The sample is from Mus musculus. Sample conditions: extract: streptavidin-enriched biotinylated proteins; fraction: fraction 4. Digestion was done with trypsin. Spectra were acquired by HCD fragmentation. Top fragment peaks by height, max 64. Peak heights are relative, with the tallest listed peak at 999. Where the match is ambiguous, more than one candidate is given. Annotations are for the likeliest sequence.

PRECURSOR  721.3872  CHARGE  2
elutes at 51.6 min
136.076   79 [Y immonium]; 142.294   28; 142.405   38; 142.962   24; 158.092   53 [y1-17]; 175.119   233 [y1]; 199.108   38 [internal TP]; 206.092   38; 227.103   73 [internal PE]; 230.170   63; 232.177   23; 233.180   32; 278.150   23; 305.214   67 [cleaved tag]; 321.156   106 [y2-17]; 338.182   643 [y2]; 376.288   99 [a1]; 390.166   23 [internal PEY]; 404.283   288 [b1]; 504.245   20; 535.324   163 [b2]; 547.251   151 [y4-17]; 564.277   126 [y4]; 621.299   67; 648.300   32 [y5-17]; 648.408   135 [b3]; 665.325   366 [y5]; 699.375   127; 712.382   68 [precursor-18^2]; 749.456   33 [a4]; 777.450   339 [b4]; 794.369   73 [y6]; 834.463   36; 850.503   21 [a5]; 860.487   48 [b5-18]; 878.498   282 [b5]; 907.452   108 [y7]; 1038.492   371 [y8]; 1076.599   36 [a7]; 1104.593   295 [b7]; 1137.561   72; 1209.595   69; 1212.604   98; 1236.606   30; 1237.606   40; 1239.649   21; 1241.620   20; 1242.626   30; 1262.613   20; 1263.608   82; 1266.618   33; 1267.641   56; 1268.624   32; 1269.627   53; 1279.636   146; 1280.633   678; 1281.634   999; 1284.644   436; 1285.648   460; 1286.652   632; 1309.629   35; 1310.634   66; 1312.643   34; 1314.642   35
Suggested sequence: [TMTpro]-VMLETPEYR
Conf.: 99%
Chemical formula: C58[13C]7H105N13[15N]2O19S
Calculated mass: 1440.7607 Da
Mass error: -0.6 ppm
Bonds covered: 7 of 8
Residues whose order the peaks leave open: P6-E7